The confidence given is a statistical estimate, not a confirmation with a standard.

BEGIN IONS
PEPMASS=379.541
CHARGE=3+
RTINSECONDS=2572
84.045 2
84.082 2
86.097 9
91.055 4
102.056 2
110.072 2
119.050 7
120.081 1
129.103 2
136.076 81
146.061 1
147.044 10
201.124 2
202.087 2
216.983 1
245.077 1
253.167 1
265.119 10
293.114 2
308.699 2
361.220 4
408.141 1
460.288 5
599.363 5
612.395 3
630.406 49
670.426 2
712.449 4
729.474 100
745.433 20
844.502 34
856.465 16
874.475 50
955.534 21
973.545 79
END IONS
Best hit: YEDIRVSRV 99%
Elemental formula: C49H81N15O16 | Theoretical neutral mass: 1135.5986 Da | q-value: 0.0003 | Protein: Coronin-1B (CORO1B, Q9BR76) | Taxon: Homo sapiens | Stretches of unproven order: S7-V9
Explained peaks:
| m/z | ion |
|---|---|
| 84.045 | imm. E-H2O |
| 86.097 | imm. L/I |
| 102.056 | imm. E |
| 136.076 | imm. Y |
| 245.077 | int(ED) |
| 265.119 | a2+ |
| 293.114 | b2+ |
| 308.699 | y5++ |
| 361.220 | y3+ |
| 408.141 | b3+ |
| 460.288 | y4+ |
| 599.363 | y5-NH3+ |
| 712.449 | y6-NH3+ |
| 729.474 | y6+ |
| 844.502 | y7+ |
| 955.534 | y8-H2O+ |
| 973.545 | y8+ |

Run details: Source species: Homo sapiens. The sample: extract: MHC class I immunoprecipitated peptides. Enzyme: none (no digestion step). MS/MS acquired on orbitrap.